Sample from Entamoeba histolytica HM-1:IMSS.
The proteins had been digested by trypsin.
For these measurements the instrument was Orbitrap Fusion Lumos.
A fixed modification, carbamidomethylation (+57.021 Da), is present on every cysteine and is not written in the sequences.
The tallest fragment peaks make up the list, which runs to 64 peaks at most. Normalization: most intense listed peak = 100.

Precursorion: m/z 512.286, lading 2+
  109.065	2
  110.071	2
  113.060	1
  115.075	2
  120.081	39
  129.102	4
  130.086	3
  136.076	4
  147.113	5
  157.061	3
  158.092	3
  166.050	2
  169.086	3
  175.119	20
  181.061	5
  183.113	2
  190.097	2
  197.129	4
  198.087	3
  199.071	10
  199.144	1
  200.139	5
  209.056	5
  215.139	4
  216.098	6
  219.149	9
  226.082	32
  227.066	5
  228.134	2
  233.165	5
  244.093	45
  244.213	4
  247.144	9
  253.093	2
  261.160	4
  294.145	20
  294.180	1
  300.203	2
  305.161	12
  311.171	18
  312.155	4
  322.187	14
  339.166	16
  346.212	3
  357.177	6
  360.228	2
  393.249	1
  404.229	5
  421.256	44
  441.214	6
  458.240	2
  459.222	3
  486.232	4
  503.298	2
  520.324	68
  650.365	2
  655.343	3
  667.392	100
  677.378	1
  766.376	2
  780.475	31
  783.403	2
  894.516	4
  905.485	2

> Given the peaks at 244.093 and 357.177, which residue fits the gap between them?
gap=113.084; residue=leucine or isoleucine (L/I); residue mass=113.084

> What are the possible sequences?
- ENIFVVFR	99%

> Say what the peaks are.
immonium F at 120.08 | y_1-17 at 158.09 | y_1 at 175.12 | internal VV at 199.14 | internal NI-28 at 200.14 | a_2 at 216.10 | internal FV-28 at 219.15 | b_2-18 at 226.08 | b_2-17 at 227.07 | internal NI at 228.13 | internal IF-28 at 233.17 | b_2 at 244.09 | internal FV at 247.14 | internal IF at 261.16 | y_2-17 at 305.16 | y_2 at 322.19 | b_3-18 at 339.17 | internal FVV at 346.21 | b_3 at 357.18 | internal IFV at 360.23 | y_3-17 at 404.23 | y_3 at 421.26 | b_4-18 at 486.23 | y_4-17 at 503.30 | y_4 at 520.32 | y_5-17 at 650.37 | y_5 at 667.39 | y_6 at 780.48 | y_7 at 894.52

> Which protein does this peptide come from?
N-acetylmuraminidase (EHI_014400, C4LXS4), residues 71 to 78.

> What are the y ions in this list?
y1, y2, y3, y4, y5, y6 and y7.

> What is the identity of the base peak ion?
That peak, m/z 667.392, is y_5: the last 5 residues (FVVFR), charge 1+.

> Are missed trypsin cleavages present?
It has none.